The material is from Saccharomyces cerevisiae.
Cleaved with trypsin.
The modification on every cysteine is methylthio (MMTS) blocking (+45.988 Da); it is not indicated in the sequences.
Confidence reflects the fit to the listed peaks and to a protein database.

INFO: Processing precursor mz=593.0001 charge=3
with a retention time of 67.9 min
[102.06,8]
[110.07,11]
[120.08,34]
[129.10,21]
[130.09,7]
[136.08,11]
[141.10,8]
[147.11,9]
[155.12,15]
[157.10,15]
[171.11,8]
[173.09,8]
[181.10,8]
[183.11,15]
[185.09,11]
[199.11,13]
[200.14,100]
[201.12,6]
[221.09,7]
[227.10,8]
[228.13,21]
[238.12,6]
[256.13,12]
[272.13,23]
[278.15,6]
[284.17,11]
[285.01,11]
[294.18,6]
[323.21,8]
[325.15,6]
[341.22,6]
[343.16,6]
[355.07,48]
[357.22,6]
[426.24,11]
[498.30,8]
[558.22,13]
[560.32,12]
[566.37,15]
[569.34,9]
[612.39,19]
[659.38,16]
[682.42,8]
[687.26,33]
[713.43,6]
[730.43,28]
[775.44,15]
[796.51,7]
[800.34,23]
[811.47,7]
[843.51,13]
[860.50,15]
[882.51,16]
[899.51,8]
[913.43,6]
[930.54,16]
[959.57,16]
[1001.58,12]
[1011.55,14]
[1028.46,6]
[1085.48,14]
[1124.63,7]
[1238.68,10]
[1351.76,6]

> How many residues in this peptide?
It contains 16 residues.

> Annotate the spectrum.
200.14 is a2 | 228.13 is b2 | 129.10 is y1-18 | 882.51 is y8 | 775.44 is y14^2 | 1011.55 is y9 | 426.24 is b4 | 110.07 is immonium H | 284.17 is y2 | 1238.68 is y11 | 147.11 is y1 | 569.34 is y5 | 102.06 is immonium E | 682.42 is y6 | 498.30 is y4 | 1124.63 is y10 | 811.47 is y7 | 130.09 is y1-17 | 1351.76 is y12 | 341.22 is LNL internal

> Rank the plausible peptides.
{"NIPTLNLEAELATLHK": "near certain, 99%"}